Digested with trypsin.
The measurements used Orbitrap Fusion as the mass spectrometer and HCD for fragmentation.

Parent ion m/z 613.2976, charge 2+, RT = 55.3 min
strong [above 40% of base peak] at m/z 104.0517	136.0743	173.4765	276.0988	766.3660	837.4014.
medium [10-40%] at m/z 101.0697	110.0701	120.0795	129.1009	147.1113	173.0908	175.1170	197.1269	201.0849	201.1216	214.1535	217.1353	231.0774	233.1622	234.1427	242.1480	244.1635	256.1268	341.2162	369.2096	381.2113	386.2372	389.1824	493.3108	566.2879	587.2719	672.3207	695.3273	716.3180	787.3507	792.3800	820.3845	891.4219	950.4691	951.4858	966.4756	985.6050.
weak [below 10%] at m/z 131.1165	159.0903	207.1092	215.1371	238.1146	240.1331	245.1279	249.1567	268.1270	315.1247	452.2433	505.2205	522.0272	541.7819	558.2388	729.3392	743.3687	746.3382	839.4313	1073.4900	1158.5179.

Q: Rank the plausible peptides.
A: SGMLAAENAFSK [99%]

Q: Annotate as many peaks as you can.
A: 147.11 (y1) | 234.14 (y2) | 381.21 (y3) | 452.24 (y4) | 566.29 (y5) | 695.33 (y6) | 766.37 (y7) | 837.40 (y8) | 276.10 (b3) | 389.18 (b4) | 129.10 (y1-H2O) | 315.12 (int(AEN)) | 104.05 (imm. M) | 120.08 (imm. F)

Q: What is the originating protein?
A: Electron transfer flavoprotein-ubiquinone oxidoreductase (ROHU_029510, A0A498LWE7), residues 363 to 374.